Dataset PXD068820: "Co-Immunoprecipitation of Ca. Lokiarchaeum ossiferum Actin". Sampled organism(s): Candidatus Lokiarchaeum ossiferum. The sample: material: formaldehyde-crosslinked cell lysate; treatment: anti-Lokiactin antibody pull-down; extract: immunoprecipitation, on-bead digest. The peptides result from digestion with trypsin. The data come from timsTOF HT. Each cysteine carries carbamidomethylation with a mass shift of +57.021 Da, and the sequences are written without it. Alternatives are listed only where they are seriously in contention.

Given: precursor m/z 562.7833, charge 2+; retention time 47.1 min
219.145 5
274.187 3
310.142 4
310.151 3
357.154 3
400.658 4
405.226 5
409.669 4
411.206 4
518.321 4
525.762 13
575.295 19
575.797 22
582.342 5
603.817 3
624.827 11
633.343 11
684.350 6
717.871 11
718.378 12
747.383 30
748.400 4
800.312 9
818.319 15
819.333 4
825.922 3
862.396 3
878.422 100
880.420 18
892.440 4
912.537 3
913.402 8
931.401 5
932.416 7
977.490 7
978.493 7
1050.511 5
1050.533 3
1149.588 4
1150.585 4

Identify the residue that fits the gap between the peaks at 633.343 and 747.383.
A residue mass of 114.043, that of asparagine (N), matches the observed gap of 114.040.

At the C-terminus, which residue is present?
That is arginine (R).

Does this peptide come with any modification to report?
No.

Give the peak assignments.
274.19: y_2; 405.23: y_3; 633.34: y_5; 747.38: y_6; 878.42: y_7; 977.49: y_8; 978.49: y_8 iso1

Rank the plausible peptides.
FVMNDLMVR, very high